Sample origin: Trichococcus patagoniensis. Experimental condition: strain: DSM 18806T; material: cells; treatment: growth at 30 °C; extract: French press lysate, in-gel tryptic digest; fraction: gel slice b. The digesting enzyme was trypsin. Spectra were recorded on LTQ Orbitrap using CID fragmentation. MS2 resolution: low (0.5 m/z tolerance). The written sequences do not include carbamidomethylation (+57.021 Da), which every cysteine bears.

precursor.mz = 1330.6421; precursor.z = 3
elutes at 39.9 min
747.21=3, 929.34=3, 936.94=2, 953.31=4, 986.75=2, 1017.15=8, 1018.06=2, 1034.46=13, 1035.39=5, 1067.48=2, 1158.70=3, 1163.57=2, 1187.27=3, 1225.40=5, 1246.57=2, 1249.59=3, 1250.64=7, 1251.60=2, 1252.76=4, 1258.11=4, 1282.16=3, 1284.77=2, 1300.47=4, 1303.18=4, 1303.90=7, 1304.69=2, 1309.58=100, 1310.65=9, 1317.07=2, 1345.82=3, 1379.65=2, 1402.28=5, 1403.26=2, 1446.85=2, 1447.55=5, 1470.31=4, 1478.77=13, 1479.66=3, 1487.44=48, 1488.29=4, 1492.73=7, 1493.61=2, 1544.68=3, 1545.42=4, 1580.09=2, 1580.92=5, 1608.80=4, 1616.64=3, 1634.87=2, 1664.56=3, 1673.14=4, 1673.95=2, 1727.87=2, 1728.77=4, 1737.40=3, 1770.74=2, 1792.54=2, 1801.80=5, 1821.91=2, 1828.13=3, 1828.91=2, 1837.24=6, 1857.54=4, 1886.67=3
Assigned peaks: {"1017.15": "b10+", "1018.06": "b10+ 13C", "1034.46": "y10+", "1035.39": "y10+ 13C", "1163.57": "y11+", "1187.27": "b12+", "1249.59": "b23++", "1250.64": "y12+", "1251.60": "y12+ 13C", "1300.47": "b13+", "1345.82": "y24++", "1402.28": "y25++", "1478.77": "b27++", "1487.44": "y27++", "1492.73": "y14+", "1493.61": "y14+ 13C", "1544.68": "y28++", "1580.09": "y29++", "1770.74": "y16+"}
Proposed sequence: M[Oxidation]AVAEQNAADGLLGKEIEYISYDNKSEPSESTSVATR, 99%
Monoisotopic mass: 3988.8848 Da | Precursor mass error: +4.9 ppm | Matched intensity: 35% | Bond coverage: 10 of 36 | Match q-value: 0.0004 | Species: Trichococcus patagoniensis | Neutral mass: 3988.904 Da | Order taken from the database: M1-A8, G11-L12, G14-S21, Y22-D23, N24-K25, P28-R37